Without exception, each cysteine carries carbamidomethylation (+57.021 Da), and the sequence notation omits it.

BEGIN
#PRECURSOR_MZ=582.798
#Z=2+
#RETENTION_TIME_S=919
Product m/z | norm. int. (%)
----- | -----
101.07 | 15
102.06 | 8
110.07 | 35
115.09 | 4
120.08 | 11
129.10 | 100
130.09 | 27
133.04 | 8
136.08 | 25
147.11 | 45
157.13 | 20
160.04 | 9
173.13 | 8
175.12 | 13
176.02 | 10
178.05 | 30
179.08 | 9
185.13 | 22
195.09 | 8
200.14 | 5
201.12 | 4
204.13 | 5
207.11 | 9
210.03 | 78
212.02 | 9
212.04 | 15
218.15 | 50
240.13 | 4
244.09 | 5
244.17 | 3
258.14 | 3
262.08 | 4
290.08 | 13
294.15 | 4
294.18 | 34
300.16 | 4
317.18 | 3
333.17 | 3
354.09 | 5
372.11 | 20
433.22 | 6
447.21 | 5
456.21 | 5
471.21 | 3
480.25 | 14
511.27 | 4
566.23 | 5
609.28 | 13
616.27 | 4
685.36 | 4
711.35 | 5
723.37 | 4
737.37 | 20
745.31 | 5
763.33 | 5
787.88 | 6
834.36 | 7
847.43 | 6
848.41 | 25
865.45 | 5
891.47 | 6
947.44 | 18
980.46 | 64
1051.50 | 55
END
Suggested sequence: IADQKEFDAK, very high, 99%
Modified residues: none | Calculated monoisotopic mass: 1163.5823 Da | Backbone bonds with an ion: 9 of 9 | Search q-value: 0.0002 | Protein: Large ribosomal subunit protein eL6 (ACA1_369520, L8GY75) | Measured neutral mass: 1163.581 Da | Order not shown by the fragments: none
Ion assignments:
129.10 → y1-H2O
980.46 → y8
1051.50 → y9
218.15 → y2
147.11 → y1
130.09 → y1-NH3
848.41 → y7-NH3
185.13 → b2
737.37 → y6
157.13 → a2
947.44 → b8
101.07 → immonium Q
480.25 → y4
609.28 → y5
120.08 → immonium F
102.06 → immonium E
847.43 → y7-H2O
433.22 → y7²⁺
200.14 → y2-H2O
244.09 → int(DQ)
865.45 → y7
240.13 → int(KE-H2O)
201.12 → y2-NH3
300.16 → b3
685.36 → b6
258.14 → int(KE)
333.17 → y3

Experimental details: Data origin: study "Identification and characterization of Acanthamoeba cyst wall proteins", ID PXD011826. Taxonomy: Acanthamoeba castellanii str. Neff. Recorded for this sample: strain: Neff; material: purified mature cyst walls. Protease used: trypsin.